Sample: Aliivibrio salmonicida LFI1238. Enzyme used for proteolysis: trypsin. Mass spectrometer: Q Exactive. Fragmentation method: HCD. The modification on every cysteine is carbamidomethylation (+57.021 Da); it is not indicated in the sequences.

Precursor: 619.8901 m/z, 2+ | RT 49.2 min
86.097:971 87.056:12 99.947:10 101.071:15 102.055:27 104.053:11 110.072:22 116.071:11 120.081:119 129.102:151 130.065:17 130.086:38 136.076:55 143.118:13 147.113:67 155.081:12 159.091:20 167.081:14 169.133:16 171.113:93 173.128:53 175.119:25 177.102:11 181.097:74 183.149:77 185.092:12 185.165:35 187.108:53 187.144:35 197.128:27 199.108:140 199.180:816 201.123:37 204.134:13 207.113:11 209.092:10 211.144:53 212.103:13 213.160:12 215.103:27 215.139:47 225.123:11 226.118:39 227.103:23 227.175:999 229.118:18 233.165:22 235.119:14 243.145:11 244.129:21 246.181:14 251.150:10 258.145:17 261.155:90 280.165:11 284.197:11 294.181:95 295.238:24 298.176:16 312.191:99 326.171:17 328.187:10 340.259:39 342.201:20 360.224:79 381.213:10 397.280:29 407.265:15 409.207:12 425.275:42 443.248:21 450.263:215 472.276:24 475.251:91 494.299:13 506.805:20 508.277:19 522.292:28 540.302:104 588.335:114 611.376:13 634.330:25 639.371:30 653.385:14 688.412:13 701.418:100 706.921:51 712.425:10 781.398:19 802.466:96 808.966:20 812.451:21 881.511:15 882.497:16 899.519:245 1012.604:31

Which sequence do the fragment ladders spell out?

Neutral precursor mass: 1237.766 Da, from m/z 619.8901 at charge 2+.

Series: y; read from: C-terminus; start: water plus a proton (19.018):
y1 147.113: +128.095 = K
y2 261.155: +114.042 = N
y3 360.224: +99.069 = V
y4 475.251: +115.027 = D
y5 588.335: +113.084 = L/I
y6 701.418: +113.083 = L/I
y7 802.466: +101.048 = T
y8 899.519: +97.053 = P
y9 1012.604: +113.085 = L/I
Subtracting the last y ion from MH+: 226.17 = a mass that would fit L/I + L/I

Here is the b series, read from the N-terminus and starting from a proton (1.007):
b2 227.175: +226.168 = a mass that would fit L/I + L/I
b3 340.259: +113.084 = L/I

So far the sequence reads {226.168}LPTLLDVNK, with masses in place of the unread parts. L is written for L/I.

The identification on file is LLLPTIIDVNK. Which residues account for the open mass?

Gap 226.168 -> LL (226.168)
Calculated mass 1237.765 Da; observed 1237.766 Da.

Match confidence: almost certain
Interpreted peaks: 86.097 (imm(L/I)), 87.056 (imm(N)), 129.102 (y1-18), 130.086 (y1-17), 147.113 (y1), 171.113 (int PT-28), 181.097 (int PT-18), 183.149 (int LP-28), 187.108 (int DV-28), 187.144 (int TI-28), 197.128 (int TI-18), 199.108 (int PT), 199.180 (a2), 201.123 (int ID-28), 211.144 (int LP), 215.103 (int DV), 215.139 (int TI), 227.175 (b2), 229.118 (int ID), 243.145 (y2-18), 244.129 (y2-17), 261.155 (y2), 294.181 (int LPT-18), 312.191 (int LPT), 328.187 (int IDV), 340.259 (b3), 342.201 (int IID), 360.224 (y3), 425.275 (int LLPT), 443.248 (int TIID), 450.263 (y8(2+)), 475.251 (y4), 506.805 (y9(2+)), 540.302 (int PTIID), 588.335 (y5), 611.376 (parent-17(2+)), 639.371 (int PTIIDV), 701.418 (y6), 802.466 (y7), 881.511 (y8-18), 882.497 (y8-17), 899.519 (y8), 1012.604 (y9)